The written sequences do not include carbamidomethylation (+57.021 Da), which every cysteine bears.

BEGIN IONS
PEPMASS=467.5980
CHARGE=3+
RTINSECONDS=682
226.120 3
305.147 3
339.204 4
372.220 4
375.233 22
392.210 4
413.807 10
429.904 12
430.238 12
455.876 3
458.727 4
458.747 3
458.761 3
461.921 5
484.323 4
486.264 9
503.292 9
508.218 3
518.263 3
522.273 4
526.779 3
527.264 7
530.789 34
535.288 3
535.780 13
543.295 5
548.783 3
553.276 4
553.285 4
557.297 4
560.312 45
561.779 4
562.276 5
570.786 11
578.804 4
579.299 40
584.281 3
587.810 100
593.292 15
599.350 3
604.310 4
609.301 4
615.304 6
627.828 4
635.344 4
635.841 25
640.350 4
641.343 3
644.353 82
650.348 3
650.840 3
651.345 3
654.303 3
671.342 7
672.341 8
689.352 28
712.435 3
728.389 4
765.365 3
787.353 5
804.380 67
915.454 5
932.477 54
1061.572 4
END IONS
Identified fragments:
375.233  y(3) +SIR
503.292  y(4) +Q
560.312  y(5) +G
689.352  y(6) +E
804.380  y(7) +D
932.477  y(8) +K
530.789  y(9)^2+ +K
587.810  y(10)^2+ +N
392.210  y(10)^3+
644.353  y(11)^2+ +L
429.904  y(11)^3+
712.435  b(6)
557.297  b(10)^2+
486.264  y(4)-NH3
671.342  y(6)-H2O
787.353  y(7)-NH3
915.454  y(8)-NH3
522.273  y(9)-NH3^2+
578.804  y(10)-H2O^2+
579.299  y(10)-NH3^2+
635.344  y(11)-H2O^2+
635.841  y(11)-NH3^2+
548.783  b(10)-NH3^2+
461.921  precursor-NH3^3+
372.220  int. KKD
484.323  int. LNKK
430.238  y(11)^3+ iso1
Match: LLNKKDEGQSIR
Est. probability: 0.99
Formula: C59H105N19O20
Calculated mass: 1399.7783 Da
Precursor mass error: -4.4 ppm
Intensity explained: 77%
Bond coverage: 10 of 11
Measured neutral mass: 1399.772 Da
Order taken from the database: I11-R12

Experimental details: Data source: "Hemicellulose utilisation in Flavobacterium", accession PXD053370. The material is from Flavobacterium sp. F52. Sample conditions: strain: DSM2064 (UW101); material: whole cells; medium: minimal A medium with glucose. The peptides result from digestion with trypsin. The measurements were made on Orbitrap Fusion.